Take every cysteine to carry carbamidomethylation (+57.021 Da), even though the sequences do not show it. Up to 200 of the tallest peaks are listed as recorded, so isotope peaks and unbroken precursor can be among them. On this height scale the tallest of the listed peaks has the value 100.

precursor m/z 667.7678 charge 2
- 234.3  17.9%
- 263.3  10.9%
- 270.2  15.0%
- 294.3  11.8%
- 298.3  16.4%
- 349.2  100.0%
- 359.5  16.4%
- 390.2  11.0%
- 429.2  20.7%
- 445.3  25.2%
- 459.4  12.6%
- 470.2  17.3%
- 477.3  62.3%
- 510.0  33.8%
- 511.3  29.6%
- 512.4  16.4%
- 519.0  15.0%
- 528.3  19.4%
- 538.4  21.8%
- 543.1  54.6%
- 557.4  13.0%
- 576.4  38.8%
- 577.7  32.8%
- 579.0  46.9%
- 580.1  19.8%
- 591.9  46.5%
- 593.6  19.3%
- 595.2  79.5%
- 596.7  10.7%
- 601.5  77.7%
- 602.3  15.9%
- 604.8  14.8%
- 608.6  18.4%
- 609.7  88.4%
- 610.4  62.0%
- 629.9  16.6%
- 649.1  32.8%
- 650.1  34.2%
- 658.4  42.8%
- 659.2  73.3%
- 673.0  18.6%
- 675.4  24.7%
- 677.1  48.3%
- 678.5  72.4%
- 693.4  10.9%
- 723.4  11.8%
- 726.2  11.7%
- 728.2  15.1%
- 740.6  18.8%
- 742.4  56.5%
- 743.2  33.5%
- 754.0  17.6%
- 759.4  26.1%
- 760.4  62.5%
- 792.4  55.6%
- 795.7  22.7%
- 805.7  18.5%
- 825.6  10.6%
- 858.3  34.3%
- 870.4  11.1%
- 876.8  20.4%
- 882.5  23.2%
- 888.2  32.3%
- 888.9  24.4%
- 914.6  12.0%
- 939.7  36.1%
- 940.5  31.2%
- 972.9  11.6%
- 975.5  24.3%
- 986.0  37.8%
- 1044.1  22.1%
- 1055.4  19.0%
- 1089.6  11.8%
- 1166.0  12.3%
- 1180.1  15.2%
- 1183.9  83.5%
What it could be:
1. S(+79.97)IDM(+15.99)DTVQSSR 0.99
Modified residues: phosphorylation on S1 and oxidation on M4; Elemental formula: C48H84N15O25PS; Precursor mass error: -0.8 ppm; Cleavages seen: 5 of 10; Order not shown by the fragments: S1-D3, D5-T6, S9-R11
Assigned peaks: 349.2: y3 +SSR | 477.3: y4 +Q | 576.4: y5 +V | 792.4: y7 +DT | 939.7: y8 +M(+15.99) | 470.2: y8^2+ | 543.1: b4 | 759.4: b6 +DT | 858.3: b7 +V | 298.3: b3-H3PO4 | 445.3: b4-H3PO4 | 760.4: b7-H3PO4 | 975.5: b9-H3PO4 | 1055.4: b9-H2O | 659.2: parent-H2O^2+

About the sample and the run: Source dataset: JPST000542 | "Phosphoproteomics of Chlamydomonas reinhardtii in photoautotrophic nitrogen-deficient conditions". Proteins were cut into peptides with trypsin. The instrument was LTQ Orbitrap. Fragment m/z values are accurate only to about 0.5.